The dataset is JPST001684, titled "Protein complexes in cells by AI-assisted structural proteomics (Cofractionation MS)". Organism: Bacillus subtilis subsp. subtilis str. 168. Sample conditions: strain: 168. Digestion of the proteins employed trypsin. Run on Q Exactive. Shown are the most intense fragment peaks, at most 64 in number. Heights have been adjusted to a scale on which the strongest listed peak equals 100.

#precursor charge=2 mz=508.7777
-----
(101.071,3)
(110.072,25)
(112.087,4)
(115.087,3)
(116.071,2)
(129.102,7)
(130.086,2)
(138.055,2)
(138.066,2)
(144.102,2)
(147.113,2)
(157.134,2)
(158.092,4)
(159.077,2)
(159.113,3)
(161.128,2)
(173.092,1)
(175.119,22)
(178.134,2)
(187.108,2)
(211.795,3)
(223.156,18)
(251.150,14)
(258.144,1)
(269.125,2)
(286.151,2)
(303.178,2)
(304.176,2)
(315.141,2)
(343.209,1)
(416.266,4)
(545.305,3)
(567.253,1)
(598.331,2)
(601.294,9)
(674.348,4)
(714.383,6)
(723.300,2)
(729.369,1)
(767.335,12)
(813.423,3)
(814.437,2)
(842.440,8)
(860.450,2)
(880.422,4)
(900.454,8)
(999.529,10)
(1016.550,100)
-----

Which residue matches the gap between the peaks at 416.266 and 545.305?
Gap: 129.039 | Match: glutamate (E) | Residue mass: 129.043

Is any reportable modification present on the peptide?
No, there is none to report.

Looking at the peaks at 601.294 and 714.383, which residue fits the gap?
A gap of 113.089 fits leucine or isoleucine (L/I), residue mass 113.084.

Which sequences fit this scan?
VSREEIQR [near certain]

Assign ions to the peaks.
y1+ = 175.119, y2+ = 303.178, y3+ = 416.266, y4+ = 545.305, y5+ = 674.348, b2+ = 187.108, b3+ = 343.209, b5+ = 601.294, b6+ = 714.383, b7+ = 842.440, y1-NH3+ = 158.092, y2-NH3+ = 286.151, y6-NH3+ = 813.423, y7-NH3+ = 900.454, a2+ = 159.113, parent+ = 1016.550, Imm-Q = 101.071, Imm-R-NH3 = 112.087

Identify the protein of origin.
Elongation factor Tu (tuf, P33166), residues 284 to 291.

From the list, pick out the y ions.
y1, y2, y3, y4 and y5.

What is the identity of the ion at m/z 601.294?
Identity of m/z 601.294: b5+ - the first 5 residues (VSREE), charge 1+.